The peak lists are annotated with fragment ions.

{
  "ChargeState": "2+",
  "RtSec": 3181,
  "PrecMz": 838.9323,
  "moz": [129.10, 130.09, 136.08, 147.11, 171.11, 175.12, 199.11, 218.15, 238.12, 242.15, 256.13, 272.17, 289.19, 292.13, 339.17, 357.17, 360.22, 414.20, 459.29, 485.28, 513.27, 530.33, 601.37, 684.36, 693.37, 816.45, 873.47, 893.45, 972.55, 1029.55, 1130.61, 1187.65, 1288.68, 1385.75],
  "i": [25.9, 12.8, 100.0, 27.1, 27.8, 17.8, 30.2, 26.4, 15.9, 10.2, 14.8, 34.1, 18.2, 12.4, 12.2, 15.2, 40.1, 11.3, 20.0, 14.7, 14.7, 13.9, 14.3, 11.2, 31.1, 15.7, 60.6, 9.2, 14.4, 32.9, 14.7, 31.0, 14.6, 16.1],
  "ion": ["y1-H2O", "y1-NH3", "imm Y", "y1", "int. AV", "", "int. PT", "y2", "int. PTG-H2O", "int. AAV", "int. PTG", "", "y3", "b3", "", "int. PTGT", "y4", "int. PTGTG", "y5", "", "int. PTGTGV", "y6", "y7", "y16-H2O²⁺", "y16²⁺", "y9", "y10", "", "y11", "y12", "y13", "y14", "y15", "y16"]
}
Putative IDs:
1. AGYPTGTGVGSQAAVAAAK (prob. 0.99)
Chemical formula: C72H117N21O25
Calculated mass: 1675.8529 Da
Bonds covered: 15 of 18
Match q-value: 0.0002
Protein match: Elastin (Eln, Q99372)
Location: 291-309

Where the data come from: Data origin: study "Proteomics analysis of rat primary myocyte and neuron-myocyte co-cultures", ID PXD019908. Organism(s): Rattus norvegicus. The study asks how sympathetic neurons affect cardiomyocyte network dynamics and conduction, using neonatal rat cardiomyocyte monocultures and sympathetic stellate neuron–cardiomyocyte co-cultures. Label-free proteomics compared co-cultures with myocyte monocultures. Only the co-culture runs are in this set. The sample: material: neonatal cardiomyocyte and sympathetic neuron co-culture cells; treatment: co-culture with sympathetic stellate neurons. Protein cleavage by trypsin. Acquired on Q Exactive.